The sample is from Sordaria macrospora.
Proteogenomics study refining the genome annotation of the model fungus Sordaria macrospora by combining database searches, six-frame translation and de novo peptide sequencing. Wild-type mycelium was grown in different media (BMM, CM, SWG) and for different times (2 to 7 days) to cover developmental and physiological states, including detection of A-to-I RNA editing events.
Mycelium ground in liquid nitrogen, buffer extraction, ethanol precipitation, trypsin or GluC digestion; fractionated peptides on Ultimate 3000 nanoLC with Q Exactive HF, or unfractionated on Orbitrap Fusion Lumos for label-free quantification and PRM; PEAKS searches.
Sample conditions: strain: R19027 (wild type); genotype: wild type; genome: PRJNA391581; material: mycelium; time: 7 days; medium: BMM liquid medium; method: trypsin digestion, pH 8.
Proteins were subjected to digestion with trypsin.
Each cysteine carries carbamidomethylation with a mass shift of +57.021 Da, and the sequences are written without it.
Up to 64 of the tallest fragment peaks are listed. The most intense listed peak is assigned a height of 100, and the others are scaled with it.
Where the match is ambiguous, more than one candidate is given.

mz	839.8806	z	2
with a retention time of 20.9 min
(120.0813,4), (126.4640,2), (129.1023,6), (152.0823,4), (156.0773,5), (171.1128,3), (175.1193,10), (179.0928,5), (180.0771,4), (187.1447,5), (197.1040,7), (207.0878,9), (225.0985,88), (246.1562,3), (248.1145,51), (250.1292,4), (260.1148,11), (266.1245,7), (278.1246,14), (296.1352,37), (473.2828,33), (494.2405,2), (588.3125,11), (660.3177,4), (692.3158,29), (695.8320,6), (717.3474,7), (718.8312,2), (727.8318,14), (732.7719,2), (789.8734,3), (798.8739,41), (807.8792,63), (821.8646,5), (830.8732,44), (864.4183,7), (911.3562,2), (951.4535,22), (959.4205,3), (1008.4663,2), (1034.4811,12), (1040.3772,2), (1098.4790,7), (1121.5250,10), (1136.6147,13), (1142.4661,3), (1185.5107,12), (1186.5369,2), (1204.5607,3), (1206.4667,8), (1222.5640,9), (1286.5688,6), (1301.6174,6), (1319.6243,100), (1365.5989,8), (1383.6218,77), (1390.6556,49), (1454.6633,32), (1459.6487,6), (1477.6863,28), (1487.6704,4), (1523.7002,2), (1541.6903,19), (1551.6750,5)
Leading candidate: HSAPTSM[+15.9949]SFEDQVAR
Certainty: 99%
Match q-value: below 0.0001
Protein's organism: Sordaria macrospora
Neutral mass: 1677.747 Da
Residues the ladder does not order: Q12-V13
Annotated peaks: 120.0813 is imm F | 171.1128 is internal VA | 175.1193 is y1 | 197.1040 is a2 | 207.0878 is b2-H2O | 225.0985 is b2 | 246.1562 is y2 | 278.1246 is b3-H2O | 296.1352 is b3 | 473.2828 is y4 | 494.2405 is b5 | 588.3125 is y5 | 660.3177 is y12-CH4SO 2+ | 692.3158 is y12 2+ | 695.8320 is y13-CH4SO 2+ | 717.3474 is y6 | 718.8312 is y13-H2O 2+ | 727.8318 is y13 2+ | 807.8792 is precursor-CH4SO 2+ | 830.8732 is precursor-H2O 2+ | 864.4183 is y7 | 951.4535 is y8 | 1098.4790 is y9 | 1121.5250 is y10-CH4SO | 1185.5107 is y10 | 1206.4667 is b11 | 1222.5640 is y11-CH4SO | 1286.5688 is y11 | 1319.6243 is y12-CH4SO | 1365.5989 is y12-H2O | 1383.6218 is y12 | 1390.6556 is y13-CH4SO | 1454.6633 is y13 | 1477.6863 is y14-CH4SO | 1541.6903 is y14